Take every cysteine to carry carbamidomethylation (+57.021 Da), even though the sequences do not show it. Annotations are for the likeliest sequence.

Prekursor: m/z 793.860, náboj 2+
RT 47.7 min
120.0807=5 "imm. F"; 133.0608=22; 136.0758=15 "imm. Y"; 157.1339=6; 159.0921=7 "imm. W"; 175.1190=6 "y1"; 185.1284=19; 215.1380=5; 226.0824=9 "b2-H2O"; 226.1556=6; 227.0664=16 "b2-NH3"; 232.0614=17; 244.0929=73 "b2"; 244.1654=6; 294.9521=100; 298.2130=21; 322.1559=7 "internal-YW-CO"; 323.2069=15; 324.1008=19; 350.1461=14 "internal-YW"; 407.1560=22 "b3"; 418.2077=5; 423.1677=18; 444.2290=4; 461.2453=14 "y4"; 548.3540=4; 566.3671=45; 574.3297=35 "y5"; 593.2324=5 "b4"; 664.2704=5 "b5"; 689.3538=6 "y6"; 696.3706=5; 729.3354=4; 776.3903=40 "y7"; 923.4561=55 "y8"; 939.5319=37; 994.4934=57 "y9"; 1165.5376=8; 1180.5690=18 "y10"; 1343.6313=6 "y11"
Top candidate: DQYWAFSDIQTGR
How sure: strong, 90%
Modifications: none
Monoisotopic mass: 1585.7161 Da
Bonds covered: 9 of 12
Taxon: Homo sapiens

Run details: In terms of species, the sample is from Homo sapiens. The data were collected using HCD fragmentation.